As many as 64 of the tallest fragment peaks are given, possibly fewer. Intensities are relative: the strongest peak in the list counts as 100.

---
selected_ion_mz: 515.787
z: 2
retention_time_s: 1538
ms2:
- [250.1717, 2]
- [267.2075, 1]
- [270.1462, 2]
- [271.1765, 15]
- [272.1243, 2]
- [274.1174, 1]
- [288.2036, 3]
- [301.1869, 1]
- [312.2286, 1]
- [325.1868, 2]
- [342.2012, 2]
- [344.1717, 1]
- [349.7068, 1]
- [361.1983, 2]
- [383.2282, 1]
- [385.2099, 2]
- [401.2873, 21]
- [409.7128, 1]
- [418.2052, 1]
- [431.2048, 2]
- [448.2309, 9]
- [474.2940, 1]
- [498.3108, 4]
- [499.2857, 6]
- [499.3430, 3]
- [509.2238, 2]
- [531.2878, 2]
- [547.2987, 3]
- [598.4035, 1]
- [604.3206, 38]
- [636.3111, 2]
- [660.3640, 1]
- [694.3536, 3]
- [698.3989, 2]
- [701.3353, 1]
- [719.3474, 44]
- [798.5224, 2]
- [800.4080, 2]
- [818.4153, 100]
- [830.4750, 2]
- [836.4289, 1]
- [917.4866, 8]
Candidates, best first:
* LVVDGVSWR - secure, 99%
PTMs: none | Bond coverage: 7 of 8 | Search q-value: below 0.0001 | Protein: Non-ribosomal peptide synthase (MXAN_4598, Q1D3K7) | Protein positions: 1189-1197 | Order not fixed by the main ion series: W8-R9
Explained peaks: 818.4153 [y7], 719.3474 [y6], 604.3206 [y5], 448.2309 [y3], 917.4866 [y8], 547.2987 [y4], 800.4080 [y7-H2O], 272.1243 [internal VDG], 431.2048 [y3-NH3], 361.1983 [y2], 344.1717 [y2-NH3], 274.1174 [internal SW], 409.7128 [y7²⁺], 312.2286 [b3], 701.3353 [y6-H2O]

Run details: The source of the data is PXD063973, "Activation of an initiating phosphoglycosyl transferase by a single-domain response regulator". The specimen is from Myxococcus xanthus DK 1622. Conditions of this sample: strain: DK1622 background; material: cells. Proteins were proteolysed with trypsin. The spectra come from Orbitrap Exploris 480, and fragmentation was by HCD.